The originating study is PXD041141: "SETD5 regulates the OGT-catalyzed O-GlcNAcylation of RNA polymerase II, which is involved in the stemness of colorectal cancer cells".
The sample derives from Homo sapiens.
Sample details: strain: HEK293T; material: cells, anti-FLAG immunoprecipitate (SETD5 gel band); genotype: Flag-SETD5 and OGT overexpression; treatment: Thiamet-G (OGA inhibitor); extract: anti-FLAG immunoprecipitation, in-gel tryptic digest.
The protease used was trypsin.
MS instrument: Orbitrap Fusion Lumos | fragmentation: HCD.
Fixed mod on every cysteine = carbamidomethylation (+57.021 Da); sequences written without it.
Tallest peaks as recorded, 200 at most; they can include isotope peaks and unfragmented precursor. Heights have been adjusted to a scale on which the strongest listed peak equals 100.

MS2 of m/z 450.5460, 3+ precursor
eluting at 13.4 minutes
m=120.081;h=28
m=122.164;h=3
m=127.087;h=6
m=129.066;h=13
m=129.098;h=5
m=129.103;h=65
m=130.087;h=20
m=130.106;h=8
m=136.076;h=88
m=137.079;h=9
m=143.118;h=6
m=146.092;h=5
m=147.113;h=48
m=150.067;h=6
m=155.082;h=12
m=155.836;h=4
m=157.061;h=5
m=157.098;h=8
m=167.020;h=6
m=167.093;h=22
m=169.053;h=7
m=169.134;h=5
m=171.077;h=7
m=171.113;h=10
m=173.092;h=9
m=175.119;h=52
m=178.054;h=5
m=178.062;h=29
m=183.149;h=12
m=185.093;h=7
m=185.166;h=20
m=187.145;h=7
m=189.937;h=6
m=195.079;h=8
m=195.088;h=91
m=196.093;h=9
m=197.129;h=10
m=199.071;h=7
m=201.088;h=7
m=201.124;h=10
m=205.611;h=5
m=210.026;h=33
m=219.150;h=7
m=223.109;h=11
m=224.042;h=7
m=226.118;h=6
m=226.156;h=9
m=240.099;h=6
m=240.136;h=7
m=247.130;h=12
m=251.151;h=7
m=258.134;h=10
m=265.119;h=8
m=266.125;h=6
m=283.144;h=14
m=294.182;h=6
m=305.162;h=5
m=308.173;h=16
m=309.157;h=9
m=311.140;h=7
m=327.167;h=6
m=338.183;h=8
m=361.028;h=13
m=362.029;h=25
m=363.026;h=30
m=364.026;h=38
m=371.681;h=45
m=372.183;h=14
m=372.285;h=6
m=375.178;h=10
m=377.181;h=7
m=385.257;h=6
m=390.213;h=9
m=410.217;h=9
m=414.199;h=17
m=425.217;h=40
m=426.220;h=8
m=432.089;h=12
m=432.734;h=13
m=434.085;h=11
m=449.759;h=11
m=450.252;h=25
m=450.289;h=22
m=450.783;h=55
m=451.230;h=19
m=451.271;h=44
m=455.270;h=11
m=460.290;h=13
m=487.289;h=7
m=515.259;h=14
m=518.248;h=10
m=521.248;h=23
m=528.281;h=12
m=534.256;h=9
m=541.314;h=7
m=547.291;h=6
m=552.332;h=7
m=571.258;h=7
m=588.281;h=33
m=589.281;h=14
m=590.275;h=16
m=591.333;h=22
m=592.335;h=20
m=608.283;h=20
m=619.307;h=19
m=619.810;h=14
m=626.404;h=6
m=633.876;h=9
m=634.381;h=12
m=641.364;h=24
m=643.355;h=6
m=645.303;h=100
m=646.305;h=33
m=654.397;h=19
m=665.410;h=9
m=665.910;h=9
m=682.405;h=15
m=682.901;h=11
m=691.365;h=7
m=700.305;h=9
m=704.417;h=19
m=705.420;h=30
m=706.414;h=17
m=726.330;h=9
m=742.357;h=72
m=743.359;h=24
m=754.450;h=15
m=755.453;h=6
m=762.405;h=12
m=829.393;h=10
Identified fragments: Y immonium = 136.076, Y immonium isotope = 137.079, a2 = 167.093, y1 = 175.119, b2 = 195.088, b2 isotope = 196.093, internal PTQ-H2O = 309.157, internal PTQ = 327.167, y2 = 338.183, y6++ = 371.681, y6++ isotope = 372.183, b4-H2O = 375.178, internal PTQS = 414.199, y3 = 425.217, y3 isotope = 426.220, b5 = 521.248, y4-NH3 = 571.258, y4 = 588.281, y4 isotope = 589.281, b6-H2O = 590.275, b6 = 608.283, y5 = 645.303, y5 isotope = 646.305, y6 = 742.357, y6 isotope = 743.359, y7 = 829.393
Proposed sequence: GHPTQSPGYSYR [99%]
Theoretical neutral mass: 1348.6160 Da; Precursor mass error: +0.1 ppm; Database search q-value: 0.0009; Neutral mass: 1348.616 Da; Residues whose order the peaks leave open: G1-H2, P3-Q5